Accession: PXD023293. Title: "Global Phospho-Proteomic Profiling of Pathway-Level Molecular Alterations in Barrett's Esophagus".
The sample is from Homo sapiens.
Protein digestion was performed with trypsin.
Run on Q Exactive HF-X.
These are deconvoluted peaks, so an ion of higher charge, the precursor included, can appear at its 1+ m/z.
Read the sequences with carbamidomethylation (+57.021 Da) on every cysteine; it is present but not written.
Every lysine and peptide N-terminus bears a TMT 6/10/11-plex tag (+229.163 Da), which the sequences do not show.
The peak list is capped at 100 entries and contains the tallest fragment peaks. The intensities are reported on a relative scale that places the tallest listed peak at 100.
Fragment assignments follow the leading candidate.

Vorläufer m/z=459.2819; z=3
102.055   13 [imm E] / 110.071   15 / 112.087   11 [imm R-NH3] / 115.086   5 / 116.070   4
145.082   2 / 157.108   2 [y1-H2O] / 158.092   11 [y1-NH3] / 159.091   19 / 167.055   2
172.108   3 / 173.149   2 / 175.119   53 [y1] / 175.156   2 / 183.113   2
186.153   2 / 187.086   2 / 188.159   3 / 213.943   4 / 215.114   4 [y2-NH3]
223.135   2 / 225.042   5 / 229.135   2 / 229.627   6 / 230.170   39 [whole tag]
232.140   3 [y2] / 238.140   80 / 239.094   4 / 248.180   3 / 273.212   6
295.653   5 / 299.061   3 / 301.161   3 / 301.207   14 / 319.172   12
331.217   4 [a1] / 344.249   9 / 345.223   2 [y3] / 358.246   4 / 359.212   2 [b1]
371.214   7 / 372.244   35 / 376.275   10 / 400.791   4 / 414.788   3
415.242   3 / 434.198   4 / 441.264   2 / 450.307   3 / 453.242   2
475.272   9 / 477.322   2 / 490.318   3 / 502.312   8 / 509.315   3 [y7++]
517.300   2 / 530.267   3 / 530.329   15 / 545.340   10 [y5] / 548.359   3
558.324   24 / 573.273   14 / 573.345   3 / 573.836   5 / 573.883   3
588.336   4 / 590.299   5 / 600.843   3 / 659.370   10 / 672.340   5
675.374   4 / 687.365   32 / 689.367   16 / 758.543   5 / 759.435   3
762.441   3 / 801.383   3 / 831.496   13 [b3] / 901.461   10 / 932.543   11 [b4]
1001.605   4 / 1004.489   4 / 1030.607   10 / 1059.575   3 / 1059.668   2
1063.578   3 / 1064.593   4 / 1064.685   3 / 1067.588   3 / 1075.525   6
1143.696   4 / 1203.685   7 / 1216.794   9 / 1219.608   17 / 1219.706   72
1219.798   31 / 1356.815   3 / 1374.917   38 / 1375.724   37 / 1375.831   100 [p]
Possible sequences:
* EKDTVLGR, high
Formula: C54[13C]8H108N14[15N]2O18 | Precursor mass error: +0.2 ppm | Explained intensity: 27% | Protein match: Golgin subfamily B member 1 (GOLGB1, Q14789) | Residues: 1533-1540 | Protein's organism: Homo sapiens